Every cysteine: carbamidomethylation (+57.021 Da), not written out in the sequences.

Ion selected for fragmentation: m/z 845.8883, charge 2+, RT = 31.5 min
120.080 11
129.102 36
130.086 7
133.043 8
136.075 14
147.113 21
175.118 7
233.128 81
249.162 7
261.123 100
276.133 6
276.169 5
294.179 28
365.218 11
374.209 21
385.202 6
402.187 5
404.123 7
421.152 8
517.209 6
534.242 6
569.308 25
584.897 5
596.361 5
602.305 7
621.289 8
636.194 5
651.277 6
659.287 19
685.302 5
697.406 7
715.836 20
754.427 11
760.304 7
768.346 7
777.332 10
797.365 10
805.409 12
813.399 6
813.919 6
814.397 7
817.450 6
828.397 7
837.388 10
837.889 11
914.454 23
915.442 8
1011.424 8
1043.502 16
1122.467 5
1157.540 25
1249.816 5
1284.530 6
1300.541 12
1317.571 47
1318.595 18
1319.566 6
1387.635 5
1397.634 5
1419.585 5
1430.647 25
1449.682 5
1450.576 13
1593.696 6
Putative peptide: PYICNECGKGFAFK
Confidence: very strong, 99%
PTMs: only the fixed ones
Calculated mass: 1689.7643 Da
Precursor mass error: -1.4 ppm
Explained intensity: 76%
Bond coverage: 12 of 13
Measured neutral mass: 1689.762 Da
Matched peaks:
120.080 11 immonium F
129.102 36 y1-H2O
130.086 7 y1-NH3
133.043 8 immonium C(cam)
136.075 14 immonium Y
147.113 21 y1
175.118 7 n/a
233.128 81 a2
249.162 7 n/a
261.123 100 b2
276.133 6 int GFA
276.169 5 y2-H2O
294.179 28 y2
365.218 11 y3
374.209 21 b3
385.202 6 n/a
402.187 5 n/a
404.123 7 int CNE
421.152 8 n/a
517.209 6 int ICNE
534.242 6 b4
569.308 25 y5
584.897 5 n/a
596.361 5 n/a
602.305 7 n/a
621.289 8 n/a
636.194 5 n/a
651.277 6 n/a
659.287 19 y11^2
685.302 5 n/a
697.406 7 y6
715.836 20 y12^2
754.427 11 y7
760.304 7 b6-NH3
768.346 7 n/a
777.332 10 b6
797.365 10 y13^2
805.409 12 n/a
813.399 6 n/a
813.919 6 n/a
814.397 7 n/a
817.450 6 n/a
828.397 7 n/a
837.388 10 prec-NH3^2
837.889 11 prec-NH3^2+i
914.454 23 y8
915.442 8 n/a
1011.424 8 n/a
1043.502 16 y9
1122.467 5 b9
1157.540 25 y10
1249.816 5 n/a
1284.530 6 n/a
1300.541 12 y11-NH3
1317.571 47 y11
1318.595 18 n/a
1319.566 6 n/a
1387.635 5 n/a
1397.634 5 n/a
1419.585 5 n/a
1430.647 25 y12
1449.682 5 n/a
1450.576 13 n/a
1593.696 6 y13

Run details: Fragmentation by HCD. The sample consists of synthetic peptides.